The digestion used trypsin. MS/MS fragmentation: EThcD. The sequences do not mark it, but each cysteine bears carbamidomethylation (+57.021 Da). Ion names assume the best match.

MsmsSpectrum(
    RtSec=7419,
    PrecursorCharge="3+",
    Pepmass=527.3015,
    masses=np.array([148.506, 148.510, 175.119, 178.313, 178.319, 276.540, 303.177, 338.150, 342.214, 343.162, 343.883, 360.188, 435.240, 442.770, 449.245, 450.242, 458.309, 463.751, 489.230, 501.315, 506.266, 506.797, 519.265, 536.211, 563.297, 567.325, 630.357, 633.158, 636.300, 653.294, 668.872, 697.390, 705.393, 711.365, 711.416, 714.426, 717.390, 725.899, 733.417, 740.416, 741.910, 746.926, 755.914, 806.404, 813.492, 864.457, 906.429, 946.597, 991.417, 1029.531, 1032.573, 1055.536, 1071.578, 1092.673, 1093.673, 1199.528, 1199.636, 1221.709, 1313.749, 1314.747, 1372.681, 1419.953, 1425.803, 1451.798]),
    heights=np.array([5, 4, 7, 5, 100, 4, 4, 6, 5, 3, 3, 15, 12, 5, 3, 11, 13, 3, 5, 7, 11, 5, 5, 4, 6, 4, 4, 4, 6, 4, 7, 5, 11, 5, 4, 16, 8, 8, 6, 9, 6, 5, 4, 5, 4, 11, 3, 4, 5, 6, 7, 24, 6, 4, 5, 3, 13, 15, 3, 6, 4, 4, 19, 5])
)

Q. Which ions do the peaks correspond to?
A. [(705.39, "y(13)^2"), (1092.67, "z(10)"), (1221.71, "z(11) +E"), (668.87, "z(12)^2 +D"), (697.39, "z(13)^2 +G"), (343.16, "b(4)"), (717.39, "b(14)^2"), (360.19, "c(4)"), (489.23, "c(5) +E"), (636.30, "c(6) +F"), (806.40, "c(8) +AV"), (1032.57, "c(10) +LL"), (1313.75, "c(13) +APL"), (725.90, "c(14)^2 +H"), (1093.67, "z(10)+H"), (1451.80, "z(14)+H")]

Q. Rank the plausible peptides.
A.
#1 LGGDEFAVLLAPLHK, 0.99

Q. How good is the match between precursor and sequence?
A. Calculated m/z: 527.2996; error: +3.6 ppm.

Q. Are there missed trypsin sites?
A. No site was missed.

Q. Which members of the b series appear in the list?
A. b4 and b14.